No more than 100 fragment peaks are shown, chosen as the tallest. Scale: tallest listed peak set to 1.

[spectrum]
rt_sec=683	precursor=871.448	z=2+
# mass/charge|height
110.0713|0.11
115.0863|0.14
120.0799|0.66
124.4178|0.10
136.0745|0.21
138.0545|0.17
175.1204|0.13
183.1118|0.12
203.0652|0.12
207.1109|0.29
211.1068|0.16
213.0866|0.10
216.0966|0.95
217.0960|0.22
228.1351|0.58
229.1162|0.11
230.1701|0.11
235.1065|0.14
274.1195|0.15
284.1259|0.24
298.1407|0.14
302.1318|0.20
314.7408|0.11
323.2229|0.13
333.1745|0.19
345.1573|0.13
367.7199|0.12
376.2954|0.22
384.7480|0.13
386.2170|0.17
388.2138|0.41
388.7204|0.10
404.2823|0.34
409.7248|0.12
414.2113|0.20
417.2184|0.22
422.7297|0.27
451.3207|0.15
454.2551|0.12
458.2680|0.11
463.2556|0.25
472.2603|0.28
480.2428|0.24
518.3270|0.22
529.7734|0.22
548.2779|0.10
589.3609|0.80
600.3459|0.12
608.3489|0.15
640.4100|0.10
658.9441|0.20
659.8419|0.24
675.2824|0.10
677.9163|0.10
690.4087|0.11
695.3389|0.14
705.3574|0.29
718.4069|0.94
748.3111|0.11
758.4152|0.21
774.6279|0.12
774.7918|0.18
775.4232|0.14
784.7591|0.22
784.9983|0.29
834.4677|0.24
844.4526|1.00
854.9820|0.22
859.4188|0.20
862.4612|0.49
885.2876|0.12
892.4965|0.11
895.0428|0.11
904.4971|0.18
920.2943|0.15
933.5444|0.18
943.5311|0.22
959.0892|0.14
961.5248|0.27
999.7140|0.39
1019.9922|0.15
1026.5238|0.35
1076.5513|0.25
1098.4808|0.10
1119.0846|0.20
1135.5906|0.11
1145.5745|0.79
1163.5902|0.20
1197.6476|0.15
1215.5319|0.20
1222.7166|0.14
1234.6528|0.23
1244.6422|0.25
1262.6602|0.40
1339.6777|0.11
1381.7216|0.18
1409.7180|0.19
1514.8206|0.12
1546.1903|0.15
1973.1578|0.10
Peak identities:
333.1745 → y3
480.2428 → y4
404.2823 → b1
518.3270 → b2
589.3609 → b3
718.4069 → b4
775.4232 → b5
862.4612 → b6
961.5248 → b7
1076.5513 → b8
1163.5902 → b9
1262.6602 → b10
1409.7180 → b11
228.1351 → y2-H2O
229.1162 → y2-NH3
844.4526 → b6-H2O
1145.5745 → b9-H2O
1244.6422 → b10-H2O
690.4087 → a4
834.4677 → a6
1135.5906 → a9
1234.6528 → a10
1381.7216 → a11
284.1259 → internal SVD-H2O
302.1318 → internal SVD
120.0799 → imm F
Peptide matches:
#1 (tmtpro)-VNAEGSVDSVFSQV: 99%
PTMs: a TMTpro tag on the N-terminus | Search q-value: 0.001 | From protein: Adenylate kinase isoenzyme 1 (AK1, P00568) | Position in protein: 173-186 | Organism: Homo sapiens | Residues the ladder does not order: S12-V14

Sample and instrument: The sample was prepared from Homo sapiens. Experimental condition: run type: fraction series; material: spinal cord tissue; extract: high-pH reversed-phase peptide fraction; fraction: 60. The sample was digested using trypsin. The peptide ions were fragmented by HCD; the mass spectrometer was Orbitrap Astral.